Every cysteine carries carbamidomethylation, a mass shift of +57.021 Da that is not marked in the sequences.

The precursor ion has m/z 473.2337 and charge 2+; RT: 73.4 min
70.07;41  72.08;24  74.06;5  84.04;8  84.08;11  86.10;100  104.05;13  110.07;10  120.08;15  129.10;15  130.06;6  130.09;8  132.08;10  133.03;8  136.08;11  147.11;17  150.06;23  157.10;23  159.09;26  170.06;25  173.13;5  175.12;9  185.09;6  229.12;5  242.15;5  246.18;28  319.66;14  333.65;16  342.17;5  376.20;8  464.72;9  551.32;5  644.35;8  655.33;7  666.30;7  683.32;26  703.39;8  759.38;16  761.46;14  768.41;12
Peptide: WDRPQIM [fairly high]
Elemental formula: C42H64N12O11S
Calculated mass: 944.4538 Da
Mass error: -1.0 ppm
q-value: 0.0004
Organism: Mus musculus
Neutral mass: 944.453 Da
Cleavage: one end was not made by the enzyme
Ion assignments: 70.07 = P immonium; 84.04 = Q-NH3 immonium; 86.10 = L/I immonium; 104.05 = M immonium; 150.06 = y1; 159.09 = W immonium; 242.15 = QI internal; 333.65 = b5-NH3++; 342.17 = b5++; 464.72 = prec-NH3++; 644.35 = y5; 655.33 = a5; 666.30 = b5-NH3; 683.32 = b5; 759.38 = y6

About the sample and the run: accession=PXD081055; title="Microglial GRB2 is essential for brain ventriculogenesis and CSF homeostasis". This sample is of Mus musculus origin. Conditions of this sample: material: whole brain; genotype: wild type (Grb2 fl/fl control). Digested with trypsin. The spectra come from Q Exactive Plus, and fragmentation was by HCD.